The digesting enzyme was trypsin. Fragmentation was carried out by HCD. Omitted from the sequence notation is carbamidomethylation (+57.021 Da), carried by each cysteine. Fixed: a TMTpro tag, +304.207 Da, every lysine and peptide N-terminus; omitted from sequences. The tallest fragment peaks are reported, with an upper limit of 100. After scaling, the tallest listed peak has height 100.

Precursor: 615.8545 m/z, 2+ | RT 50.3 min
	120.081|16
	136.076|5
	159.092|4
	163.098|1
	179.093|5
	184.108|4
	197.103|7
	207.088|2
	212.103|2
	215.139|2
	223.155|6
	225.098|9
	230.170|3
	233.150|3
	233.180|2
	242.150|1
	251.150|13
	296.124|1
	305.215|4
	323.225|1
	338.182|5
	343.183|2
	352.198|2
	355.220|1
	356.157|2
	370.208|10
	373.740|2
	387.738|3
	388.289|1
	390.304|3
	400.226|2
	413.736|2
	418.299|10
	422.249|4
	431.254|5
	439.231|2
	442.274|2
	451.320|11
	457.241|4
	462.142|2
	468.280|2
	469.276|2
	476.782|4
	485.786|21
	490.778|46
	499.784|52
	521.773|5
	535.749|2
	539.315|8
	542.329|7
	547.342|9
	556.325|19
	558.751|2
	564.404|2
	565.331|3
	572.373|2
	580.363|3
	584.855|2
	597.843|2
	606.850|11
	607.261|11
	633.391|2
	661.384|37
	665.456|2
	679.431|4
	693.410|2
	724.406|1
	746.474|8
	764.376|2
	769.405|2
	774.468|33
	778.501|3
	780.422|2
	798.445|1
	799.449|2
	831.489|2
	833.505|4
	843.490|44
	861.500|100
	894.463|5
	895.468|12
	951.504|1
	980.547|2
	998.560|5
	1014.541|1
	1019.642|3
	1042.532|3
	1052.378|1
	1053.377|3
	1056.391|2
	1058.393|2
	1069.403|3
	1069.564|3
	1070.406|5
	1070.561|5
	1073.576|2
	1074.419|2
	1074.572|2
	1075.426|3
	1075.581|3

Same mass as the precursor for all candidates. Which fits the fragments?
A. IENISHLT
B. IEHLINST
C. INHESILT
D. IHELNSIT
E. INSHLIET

Select A (IENISHLT).

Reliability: almost certain, 99%
Matched peaks: internal SH-CO (197.103); internal SH-H2O (207.088); y2-H2O (215.139); internal HL-CO (223.155); internal SH (225.098); y2 (233.150); internal HL (251.150); cleaved tag (305.215); internal ISH (338.182); y3-H2O (352.198); y3 (370.208); a1 (390.304); b1 (418.299); y4-H2O (439.231); y4 (457.241); b6-H2O^2+ (490.778); b6^2+ (499.784); b2 (547.342); b7^2+ (556.325); precursor-H2O^2+ (606.850); a3 (633.391); b3 (661.384); a4 (746.474); b4 (774.468); a5 (833.505); b5-H2O (843.490); b5 (861.500); b6-H2O (980.547); b6 (998.560)